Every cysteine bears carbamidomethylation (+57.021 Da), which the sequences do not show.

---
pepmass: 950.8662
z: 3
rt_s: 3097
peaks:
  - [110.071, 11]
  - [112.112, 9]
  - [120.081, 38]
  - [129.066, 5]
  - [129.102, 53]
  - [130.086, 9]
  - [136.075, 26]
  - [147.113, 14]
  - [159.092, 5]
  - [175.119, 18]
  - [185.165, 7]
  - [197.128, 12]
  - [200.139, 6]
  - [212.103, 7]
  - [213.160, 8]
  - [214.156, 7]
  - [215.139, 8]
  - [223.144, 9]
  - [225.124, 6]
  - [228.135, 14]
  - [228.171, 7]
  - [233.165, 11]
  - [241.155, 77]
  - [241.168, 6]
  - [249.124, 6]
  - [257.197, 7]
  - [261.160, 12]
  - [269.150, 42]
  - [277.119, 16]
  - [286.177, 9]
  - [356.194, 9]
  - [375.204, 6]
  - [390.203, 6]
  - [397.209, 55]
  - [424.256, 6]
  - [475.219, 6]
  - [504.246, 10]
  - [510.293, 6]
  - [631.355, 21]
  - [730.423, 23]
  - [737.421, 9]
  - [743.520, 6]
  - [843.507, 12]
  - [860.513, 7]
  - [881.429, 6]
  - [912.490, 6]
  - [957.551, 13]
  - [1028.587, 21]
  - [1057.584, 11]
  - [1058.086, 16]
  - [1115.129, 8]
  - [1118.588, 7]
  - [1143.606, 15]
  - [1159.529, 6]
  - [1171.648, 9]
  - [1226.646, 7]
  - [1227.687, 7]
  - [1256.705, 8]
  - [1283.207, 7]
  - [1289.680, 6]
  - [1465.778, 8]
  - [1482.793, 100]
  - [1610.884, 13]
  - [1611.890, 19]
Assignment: (+26.02)-EIQINIFEVKKPELDANIVGTNIAR [fairly confident]
Modifications: an acetaldehyde adduct on the N-terminus | Intensity explained: 71% | Cleavages seen: 14 of 24 | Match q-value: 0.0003
Peaks accounted for: 120.081 F immonium, 175.119 y1+, 185.165 internal IV-CO, 200.139 internal IN-CO, 213.160 internal IV, 228.135 internal IN, 228.171 internal VK, 233.165 internal IF-CO, 241.155 a2+, 249.124 internal FE-CO, 257.197 internal KK, 261.160 internal IF, 269.150 b2+, 277.119 internal FE, 356.194 internal QIN, 375.204 internal NIF, 390.203 internal IFE, 397.209 b3+, 504.246 internal NIFE, 510.293 b4+, 631.355 y6+, 730.423 y7+, 737.421 b6+, 843.507 y8+, 957.551 y9+, 1028.587 y10+, 1057.584 y19++, 1058.086 y19++ 13C, 1143.606 y11+, 1227.687 y22++, 1256.705 y12+, 1283.207 y23-NH3++, 1465.778 y14-NH3+, 1482.793 y14+, 1610.884 y15+, 1611.890 y15+ 13C

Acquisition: The sample was sourced from Prevotella intermedia ATCC 25611 = DSM 20706. Conditions of this sample: strain: ATCC 25611; medium: brain-heart infusion and tryptic soy broth with hemin, vitamin K and cysteine; time: 24 h growth. Digestion was done with trypsin. The mass spectrometer was Orbitrap Fusion Lumos.